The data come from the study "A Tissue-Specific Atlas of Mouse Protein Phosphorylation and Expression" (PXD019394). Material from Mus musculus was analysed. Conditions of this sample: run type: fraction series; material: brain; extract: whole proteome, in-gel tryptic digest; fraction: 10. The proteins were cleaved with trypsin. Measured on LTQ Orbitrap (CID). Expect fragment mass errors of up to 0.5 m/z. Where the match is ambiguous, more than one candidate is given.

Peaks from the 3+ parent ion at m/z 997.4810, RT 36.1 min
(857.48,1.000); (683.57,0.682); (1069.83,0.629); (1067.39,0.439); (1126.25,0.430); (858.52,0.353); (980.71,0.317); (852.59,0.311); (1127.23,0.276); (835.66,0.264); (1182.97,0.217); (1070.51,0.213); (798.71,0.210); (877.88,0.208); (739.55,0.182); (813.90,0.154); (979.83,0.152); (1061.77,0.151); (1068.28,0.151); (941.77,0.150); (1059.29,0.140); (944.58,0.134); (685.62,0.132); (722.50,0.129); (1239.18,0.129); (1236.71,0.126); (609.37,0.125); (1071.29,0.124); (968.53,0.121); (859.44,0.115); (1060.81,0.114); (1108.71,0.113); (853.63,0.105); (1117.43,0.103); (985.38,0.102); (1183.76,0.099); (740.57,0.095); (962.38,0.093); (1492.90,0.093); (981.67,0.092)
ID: QQQQLLIQQQQQQQQ[Deamidated]QQPQQNHM[Oxidation]S
Match confidence: 20%
Other contenders: QQQQLLIQQQQQQQ[Deamidated]QQQPQQNHM[Oxidation]S (confidence 15%); QQQQLLIQQQQQQ[Deamidated]QQQQPQQNHM[Oxidation]S (confidence 15%); QQQQLLIQQQQQQQQQ[Deamidated]QPQQNHM[Oxidation]S (confidence 15%)
Neutral mass: 2989.421 Da
Fragment assignments, taking the likeliest candidate:
609.37,b5-NH3
722.50,b6-NH3
739.55,b6
740.57,b6 isotope
813.90,y13 2+
835.66,b7-NH3
852.59,b7
853.63,b7 isotope
857.48,y7
858.52,y7 isotope
877.88,y14 2+
968.53,y8-NH3
980.71,b8
981.67,b8 isotope
985.38,y8
1067.39,b17 2+
1069.83,y17 2+
1108.71,b9
1182.97,y19 2+
1236.71,b10
1492.90,b12